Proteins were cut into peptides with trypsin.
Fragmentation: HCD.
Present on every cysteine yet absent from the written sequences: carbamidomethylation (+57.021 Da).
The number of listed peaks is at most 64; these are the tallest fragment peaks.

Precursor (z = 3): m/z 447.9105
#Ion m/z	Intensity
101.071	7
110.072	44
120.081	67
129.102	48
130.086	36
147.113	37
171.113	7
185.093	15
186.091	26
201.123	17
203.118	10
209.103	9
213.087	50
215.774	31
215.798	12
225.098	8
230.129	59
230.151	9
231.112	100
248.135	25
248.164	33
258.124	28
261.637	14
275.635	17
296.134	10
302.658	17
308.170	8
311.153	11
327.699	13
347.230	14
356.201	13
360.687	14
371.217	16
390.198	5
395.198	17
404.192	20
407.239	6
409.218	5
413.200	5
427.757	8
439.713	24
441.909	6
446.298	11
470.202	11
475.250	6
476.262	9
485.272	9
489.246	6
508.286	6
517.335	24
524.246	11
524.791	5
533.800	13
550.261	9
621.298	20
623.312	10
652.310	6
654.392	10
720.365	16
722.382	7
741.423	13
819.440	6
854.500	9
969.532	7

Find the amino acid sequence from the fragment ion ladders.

For the precursor at m/z 447.9105 in charge state 3+, the neutral mass is 1340.710 Da.

From a start of water plus a proton (19.018), the y ions read from the C-terminal end:
y1 147.113: +128.095 = K
y2 248.164: +101.051 = T
y3 347.230: +99.066 = V
y4 446.298: +99.068 = V
y5 517.335: +71.037 = A
y6 654.392: +137.057 = H
y7 741.423: +87.031 = S
y8 854.500: +113.077 = L/I
y9 969.532: +115.032 = D
Delta mass, final y ion to intact peptide (MH+): 372.18 = residues left unassigned

These steps get as far as <gap 372.18>DLSHAVVTK, leaving the gaps open. Mass does not tell L from I, so L stands for either.

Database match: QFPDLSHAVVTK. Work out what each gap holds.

372.18 = QFP (calculated 372.180)
The peptide's calculated mass is 1340.709 Da.

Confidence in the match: 99%
Assignments:
147.11  y1
248.16  y2
347.23  y3
446.30  y4
517.34  y5
654.39  y6
327.70  y6²⁺
741.42  y7
371.22  y7²⁺
854.50  y8
427.76  y8²⁺
969.53  y9
485.27  y9²⁺
533.80  y10²⁺
356.20  y10³⁺
413.20  b7²⁺
129.10  y1-H2O
130.09  y1-NH3
230.15  y2-H2O
476.26  y9-H2O²⁺
524.79  y10-H2O²⁺
258.12  b2-H2O
470.20  b4-H2O
404.19  b7-H2O²⁺
439.71  b8-H2O²⁺
489.25  b9-H2O²⁺
101.07  a1
248.14  a2
441.91  precursor-H2O³⁺
171.11  int. AV
185.09  int. PD-CO
201.12  int. LS
209.10  int. HA
213.09  int. PD
225.10  int. SH
296.13  int. SHA
308.17  int. HAV
407.24  int. HAVV
409.22  int. LSHA
550.26  int. PDLSH
621.30  int. PDLSHA
110.07  imm(H)
120.08  imm(F)